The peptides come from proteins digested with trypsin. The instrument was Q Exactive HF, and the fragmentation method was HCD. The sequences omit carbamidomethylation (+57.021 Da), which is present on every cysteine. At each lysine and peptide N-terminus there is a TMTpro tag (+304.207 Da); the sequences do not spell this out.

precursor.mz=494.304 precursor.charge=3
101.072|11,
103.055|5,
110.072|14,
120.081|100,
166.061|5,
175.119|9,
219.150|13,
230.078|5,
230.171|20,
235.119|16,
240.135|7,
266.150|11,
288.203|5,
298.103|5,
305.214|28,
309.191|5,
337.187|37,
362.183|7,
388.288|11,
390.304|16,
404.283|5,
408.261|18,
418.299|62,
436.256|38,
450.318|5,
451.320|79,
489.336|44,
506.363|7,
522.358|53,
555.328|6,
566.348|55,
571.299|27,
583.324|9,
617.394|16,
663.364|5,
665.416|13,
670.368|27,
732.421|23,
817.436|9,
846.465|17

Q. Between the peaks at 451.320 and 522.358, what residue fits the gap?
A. The gap equals 71.038 and corresponds to alanine (A), which has a residue mass of 71.037.

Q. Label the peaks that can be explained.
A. 451.32 = y1+ | 522.36 = y2+ | 418.30 = b1+ | 489.34 = b2+ | 617.39 = b3+ | 732.42 = b4+ | 846.47 = b5+ | 390.30 = a1+ | 101.07 = imm. Q | 305.21 = cleaved tag

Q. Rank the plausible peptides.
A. IAQDNIAK (prob. 0.99)

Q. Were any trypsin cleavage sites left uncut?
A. No site was missed.